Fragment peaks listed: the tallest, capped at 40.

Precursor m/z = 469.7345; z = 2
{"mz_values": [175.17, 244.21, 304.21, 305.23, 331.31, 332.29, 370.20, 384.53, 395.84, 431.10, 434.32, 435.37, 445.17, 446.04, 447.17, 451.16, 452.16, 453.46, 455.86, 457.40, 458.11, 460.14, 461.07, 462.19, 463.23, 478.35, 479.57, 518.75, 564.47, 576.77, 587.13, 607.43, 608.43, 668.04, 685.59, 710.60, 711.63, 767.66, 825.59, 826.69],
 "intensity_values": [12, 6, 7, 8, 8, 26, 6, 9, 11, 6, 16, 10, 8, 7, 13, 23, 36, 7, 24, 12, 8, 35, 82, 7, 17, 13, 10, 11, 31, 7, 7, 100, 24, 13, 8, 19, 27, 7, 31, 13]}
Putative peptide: LW(+31.99)EFSPK
Chance of being right: 90%
PTMs: dioxidation on W2; Precursor error: -0.1 ppm; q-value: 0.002; Measured neutral mass: 937.454 Da
Assigned peaks: 244.21 is y2, 331.31 is y3, 332.29 is b2, 461.07 is p-H2O^2+, 478.35 is y4, 607.43 is y5, 825.59 is y6, 826.69 is y6 M+1

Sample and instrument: Sample origin: Selaginella moellendorffii. Digested with trypsin. Analysis was carried out on Orbitrap Fusion Lumos. MS2 resolution: low (0.5 m/z tolerance).